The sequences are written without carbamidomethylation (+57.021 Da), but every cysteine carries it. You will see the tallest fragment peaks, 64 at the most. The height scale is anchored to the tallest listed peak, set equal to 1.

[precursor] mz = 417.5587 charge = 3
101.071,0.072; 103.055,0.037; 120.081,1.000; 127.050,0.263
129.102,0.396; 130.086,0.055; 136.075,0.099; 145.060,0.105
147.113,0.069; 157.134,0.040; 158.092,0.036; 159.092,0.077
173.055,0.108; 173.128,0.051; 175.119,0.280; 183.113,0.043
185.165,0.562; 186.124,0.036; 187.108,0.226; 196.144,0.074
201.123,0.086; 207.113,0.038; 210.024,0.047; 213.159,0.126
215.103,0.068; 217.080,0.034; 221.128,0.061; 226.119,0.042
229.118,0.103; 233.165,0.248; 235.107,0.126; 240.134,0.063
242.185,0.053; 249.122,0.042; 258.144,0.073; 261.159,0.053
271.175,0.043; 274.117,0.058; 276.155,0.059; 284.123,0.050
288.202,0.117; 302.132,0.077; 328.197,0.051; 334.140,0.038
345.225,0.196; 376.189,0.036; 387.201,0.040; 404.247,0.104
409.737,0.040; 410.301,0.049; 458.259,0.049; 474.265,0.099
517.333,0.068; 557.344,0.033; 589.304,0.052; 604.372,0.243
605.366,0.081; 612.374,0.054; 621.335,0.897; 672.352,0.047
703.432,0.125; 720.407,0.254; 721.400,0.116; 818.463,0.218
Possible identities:
1. GDFIDVSLKEK, 99%
Mods: none
Elemental formula: C56H91N13O19
Precursor mass error: -0.9 ppm
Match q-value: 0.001
Source protein: 4Fe-4S ferredoxin-type domain-containing protein (DPMN_010177, A0A9D4N116)
Position in protein: 34-44
Neutral mass: 1249.654 Da
Explained peaks: 120.08 Imm-F | 129.10 y1-H2O | 818.46 y7 | 703.43 y6 | 173.06 b2 | 145.06 a2 | 404.25 y3 | 302.13 int DVS | 258.14 y2-H2O | 147.11 y1 | 517.33 y4 | 276.16 y2 | 130.09 y1-NH3 | 284.12 int DVS-H2O | 458.26 int SLKE | 409.74 y7²⁺ | 376.19 int DFI

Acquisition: Sample from Dreissena rostriformis bugensis. Digestive gland lysed in urea/thiourea/CHAPS buffer, sonicated, reduced, alkylated and trypsin-digested in solution; nano-LC on PepMap C18 (50 cm) with 170 min gradient; Q Exactive HF-X data-dependent acquisition, top 15. The sample: material: digestive gland. The digestion used trypsin. MS used: Q Exactive HF-X.